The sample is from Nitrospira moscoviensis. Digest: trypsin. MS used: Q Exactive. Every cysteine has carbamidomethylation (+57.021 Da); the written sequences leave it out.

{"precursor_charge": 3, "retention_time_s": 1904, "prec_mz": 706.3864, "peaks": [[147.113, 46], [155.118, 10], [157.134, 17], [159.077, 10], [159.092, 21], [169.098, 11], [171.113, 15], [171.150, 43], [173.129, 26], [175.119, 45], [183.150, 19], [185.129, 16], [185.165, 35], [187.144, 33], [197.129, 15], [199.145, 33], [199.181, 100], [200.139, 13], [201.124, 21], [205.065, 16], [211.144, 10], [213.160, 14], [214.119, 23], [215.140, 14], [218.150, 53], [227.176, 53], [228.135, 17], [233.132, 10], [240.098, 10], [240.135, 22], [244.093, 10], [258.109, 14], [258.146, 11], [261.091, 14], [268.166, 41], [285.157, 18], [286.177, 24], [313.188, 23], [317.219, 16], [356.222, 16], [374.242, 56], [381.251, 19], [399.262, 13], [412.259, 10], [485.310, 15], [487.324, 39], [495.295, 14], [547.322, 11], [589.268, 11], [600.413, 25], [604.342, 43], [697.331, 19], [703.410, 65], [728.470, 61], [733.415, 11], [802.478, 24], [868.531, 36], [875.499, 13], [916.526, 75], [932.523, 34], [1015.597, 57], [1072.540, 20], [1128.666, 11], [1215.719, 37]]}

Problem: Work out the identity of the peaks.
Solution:
y1 +K: 147.113
y2 +A: 218.150
y3 +V: 317.219
y4 +G: 374.242
y5 +L: 487.324
y6 +L: 600.413
y8 +GA: 728.470
y9 +M[Oxidation]: 875.499
y10 +G: 932.523
b2 +IL: 227.176
b3 +E: 356.222
b9: 1072.540
y2-H2O: 200.139
y2-NH3: 201.124
y10-CH4SO: 868.531
a2: 199.181
internal GVA: 228.135

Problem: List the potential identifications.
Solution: ILEQKEMEALGM[Oxidation]GALLGVAK
Probability: 90%
Could also be: ILEQKEM[Oxidation]EALGMGALLGVAK 5%

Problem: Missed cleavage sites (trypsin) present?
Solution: n = 1; after K5.

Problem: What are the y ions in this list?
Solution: y1, y2, y3, y4, y5, y6, y8, y9 and y10.